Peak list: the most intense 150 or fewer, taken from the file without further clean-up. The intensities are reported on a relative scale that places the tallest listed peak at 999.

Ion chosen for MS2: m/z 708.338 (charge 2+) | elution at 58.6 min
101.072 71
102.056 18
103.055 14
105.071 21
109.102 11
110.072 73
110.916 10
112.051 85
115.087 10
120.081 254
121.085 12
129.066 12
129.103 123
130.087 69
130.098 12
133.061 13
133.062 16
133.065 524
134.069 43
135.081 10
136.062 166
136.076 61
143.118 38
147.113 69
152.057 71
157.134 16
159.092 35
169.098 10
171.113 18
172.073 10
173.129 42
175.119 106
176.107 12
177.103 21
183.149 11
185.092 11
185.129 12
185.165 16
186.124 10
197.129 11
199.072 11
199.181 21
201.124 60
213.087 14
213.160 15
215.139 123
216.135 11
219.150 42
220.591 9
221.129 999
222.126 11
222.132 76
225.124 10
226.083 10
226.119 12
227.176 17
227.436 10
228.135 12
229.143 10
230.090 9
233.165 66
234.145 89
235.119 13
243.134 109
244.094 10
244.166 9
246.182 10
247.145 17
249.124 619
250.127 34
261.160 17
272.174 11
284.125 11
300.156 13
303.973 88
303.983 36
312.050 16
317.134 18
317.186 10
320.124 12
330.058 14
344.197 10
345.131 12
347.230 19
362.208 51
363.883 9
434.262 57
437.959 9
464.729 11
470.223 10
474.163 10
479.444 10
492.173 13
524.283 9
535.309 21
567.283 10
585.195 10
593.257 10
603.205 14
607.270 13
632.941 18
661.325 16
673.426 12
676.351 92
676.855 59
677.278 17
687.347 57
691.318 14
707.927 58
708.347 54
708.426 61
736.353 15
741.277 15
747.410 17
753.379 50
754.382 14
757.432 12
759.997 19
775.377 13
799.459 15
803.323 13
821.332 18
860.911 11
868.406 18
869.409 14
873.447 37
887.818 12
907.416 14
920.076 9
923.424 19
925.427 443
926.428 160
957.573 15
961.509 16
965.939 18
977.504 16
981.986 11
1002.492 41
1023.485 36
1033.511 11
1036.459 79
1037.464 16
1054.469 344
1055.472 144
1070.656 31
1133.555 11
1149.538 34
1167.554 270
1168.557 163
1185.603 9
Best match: TFLEGDW[Dioxidation]TSLSK
Confidence: 90%
Calculated mass: 1414.6616 Da
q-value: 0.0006
Measured neutral mass: 1414.661 Da
Residues the ladder does not order: T1-F2
Assigned peaks:
mz,ion
221.129,a2
249.124,b2
925.427,y8
1054.469,y9
1167.554,y10
120.081,immonium F
1168.557,y10 iso1
926.428,y8 iso1
1055.472,y9 iso1
129.103,y1-H2O
215.139,internal LE-CO
243.134,internal LE
234.145,y2
1036.459,y9-H2O
222.132,a2 iso1
147.113,y1
130.087,y1-NH3
233.165,internal FL-CO
201.124,internal SL
434.262,y4
362.208,b3
753.379,y6
173.129,internal SL-CO
159.092,immonium W
1149.538,y10-H2O
250.127,b2 iso1
535.309,y5
347.230,y3
868.406,y7
102.056,immonium E
261.160,internal FL
1037.464,y9-H2O iso1
736.353,y6-NH3
754.382,y6 iso1
907.416,y8-H2O
869.409,y7 iso1
492.173,internal GDW[Dioxidation]T
300.156,internal LEG
320.124,internal W[Dioxidation]T
121.085,immonium F iso1
216.135,y2-H2O
344.197,b3-H2O
225.124,internal LE-H2O

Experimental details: In terms of species, the sample is from Mus musculus. Sample conditions: material: brain hemisphere dissociated cells; genotype: wild type (R6/2 littermate); treatment: UV cross-linked (254 nm); extract: oligo(dT) pull-down of RNA-bound peptides; method: Q Exactive HF, C18 nanoLC, DDA. For digestion, trypsin was used. The spectra were recorded with HCD fragmentation.